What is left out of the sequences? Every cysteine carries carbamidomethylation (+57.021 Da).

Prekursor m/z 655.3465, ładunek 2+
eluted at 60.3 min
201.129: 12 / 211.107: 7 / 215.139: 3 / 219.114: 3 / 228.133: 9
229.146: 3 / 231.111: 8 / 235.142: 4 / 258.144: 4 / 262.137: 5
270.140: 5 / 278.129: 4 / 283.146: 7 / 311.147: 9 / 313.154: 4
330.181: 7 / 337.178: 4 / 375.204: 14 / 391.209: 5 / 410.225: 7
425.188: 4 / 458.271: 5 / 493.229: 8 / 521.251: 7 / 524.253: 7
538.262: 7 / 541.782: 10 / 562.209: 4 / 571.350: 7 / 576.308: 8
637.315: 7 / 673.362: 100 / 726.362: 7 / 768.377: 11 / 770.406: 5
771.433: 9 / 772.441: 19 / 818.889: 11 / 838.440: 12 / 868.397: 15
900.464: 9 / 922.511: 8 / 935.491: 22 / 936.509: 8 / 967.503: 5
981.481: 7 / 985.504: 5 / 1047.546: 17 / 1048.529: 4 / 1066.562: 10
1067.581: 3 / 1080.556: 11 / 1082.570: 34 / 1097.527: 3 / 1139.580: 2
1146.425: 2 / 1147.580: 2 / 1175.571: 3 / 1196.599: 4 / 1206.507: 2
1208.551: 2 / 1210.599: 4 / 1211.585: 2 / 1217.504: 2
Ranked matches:
1) INFYVPGSSLGR (confidence 99%)
Modified residues: none
Molecular formula: C60H92N16O17
Bonds covered: 6 of 11
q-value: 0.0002
Measured neutral mass: 1308.678 Da
Residues whose order the peaks leave open: G7-R12
Assignments:
201.129: 12 unassigned / 211.107: 7 b2-NH3 / 215.139: 3 unassigned / 219.114: 3 unassigned / 228.133: 9 b2
229.146: 3 unassigned / 231.111: 8 unassigned / 235.142: 4 unassigned / 258.144: 4 int(SLG) / 262.137: 5 unassigned
270.140: 5 unassigned / 278.129: 4 unassigned / 283.146: 7 unassigned / 311.147: 9 unassigned / 313.154: 4 unassigned
330.181: 7 unassigned / 337.178: 4 y7++ / 375.204: 14 b3 / 391.209: 5 unassigned / 410.225: 7 unassigned
425.188: 4 unassigned / 458.271: 5 unassigned / 493.229: 8 unassigned / 521.251: 7 unassigned / 524.253: 7 unassigned
538.262: 7 b4 / 541.782: 10 y10++ / 562.209: 4 unassigned / 571.350: 7 unassigned / 576.308: 8 y6
637.315: 7 unassigned / 673.362: 100 y7 / 726.362: 7 unassigned / 768.377: 11 unassigned / 770.406: 5 unassigned
771.433: 9 unassigned / 772.441: 19 y8 / 818.889: 11 unassigned / 838.440: 12 unassigned / 868.397: 15 unassigned
900.464: 9 unassigned / 922.511: 8 unassigned / 935.491: 22 y9 / 936.509: 8 unassigned / 967.503: 5 unassigned
981.481: 7 unassigned / 985.504: 5 unassigned / 1047.546: 17 unassigned / 1048.529: 4 unassigned / 1066.562: 10 unassigned
1067.581: 3 unassigned / 1080.556: 11 unassigned / 1082.570: 34 y10 / 1097.527: 3 unassigned / 1139.580: 2 unassigned
1146.425: 2 unassigned / 1147.580: 2 unassigned / 1175.571: 3 unassigned / 1196.599: 4 y11 / 1206.507: 2 unassigned
1208.551: 2 unassigned / 1210.599: 4 unassigned / 1211.585: 2 unassigned / 1217.504: 2 unassigned

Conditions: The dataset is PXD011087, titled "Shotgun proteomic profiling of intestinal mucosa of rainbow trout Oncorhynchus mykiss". Species: Oncorhynchus mykiss. Sample conditions: material: posterior intestinal mucosa; treatment: Yersinia ruckeri biotype 2 (A7959-11) bath exposure; time: 3 days post exposure; extract: FASP tryptic digest. Protein cleavage by trypsin. The instrument used was TripleTOF 5600.